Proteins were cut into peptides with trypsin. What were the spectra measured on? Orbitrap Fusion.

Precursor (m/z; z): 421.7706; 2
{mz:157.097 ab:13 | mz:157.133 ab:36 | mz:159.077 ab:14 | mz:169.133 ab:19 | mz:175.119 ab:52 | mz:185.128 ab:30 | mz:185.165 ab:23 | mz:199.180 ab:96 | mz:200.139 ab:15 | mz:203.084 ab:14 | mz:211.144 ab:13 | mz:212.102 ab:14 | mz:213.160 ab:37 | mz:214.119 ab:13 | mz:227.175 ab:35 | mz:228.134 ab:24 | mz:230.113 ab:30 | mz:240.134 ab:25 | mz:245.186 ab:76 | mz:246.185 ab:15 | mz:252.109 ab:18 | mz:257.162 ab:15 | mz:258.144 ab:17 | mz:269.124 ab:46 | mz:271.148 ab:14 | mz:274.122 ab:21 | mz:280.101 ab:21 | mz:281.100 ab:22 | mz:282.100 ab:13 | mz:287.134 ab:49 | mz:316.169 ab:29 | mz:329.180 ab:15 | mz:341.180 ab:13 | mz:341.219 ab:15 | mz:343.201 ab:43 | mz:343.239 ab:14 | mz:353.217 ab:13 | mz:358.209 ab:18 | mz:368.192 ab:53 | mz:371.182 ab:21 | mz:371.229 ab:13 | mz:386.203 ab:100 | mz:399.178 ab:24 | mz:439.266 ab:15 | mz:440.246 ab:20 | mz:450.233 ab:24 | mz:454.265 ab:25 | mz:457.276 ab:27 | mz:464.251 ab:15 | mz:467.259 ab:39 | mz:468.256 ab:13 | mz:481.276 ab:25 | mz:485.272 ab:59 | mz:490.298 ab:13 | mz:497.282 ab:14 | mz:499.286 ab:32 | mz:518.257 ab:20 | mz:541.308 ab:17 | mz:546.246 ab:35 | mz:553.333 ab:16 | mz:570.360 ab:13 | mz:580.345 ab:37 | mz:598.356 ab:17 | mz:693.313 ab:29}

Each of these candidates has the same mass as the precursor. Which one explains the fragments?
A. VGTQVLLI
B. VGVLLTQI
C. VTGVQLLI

Select A (VGTQVLLI).

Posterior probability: 0.99
Assigned peaks:
- 245.186: y2
- 157.097: b2
- 258.144: b3
- 386.203: b4
- 485.272: b5
- 598.356: b6
- 227.175: y2-H2O
- 240.134: b3-H2O
- 368.192: b4-H2O
- 467.259: b5-H2O
- 580.345: b6-H2O
- 358.209: a4
- 457.276: a5
- 570.360: a6
- 269.124: GTQ-H2O internal
- 287.134: GTQ internal
- 329.180: TQV internal
- 341.219: QVL internal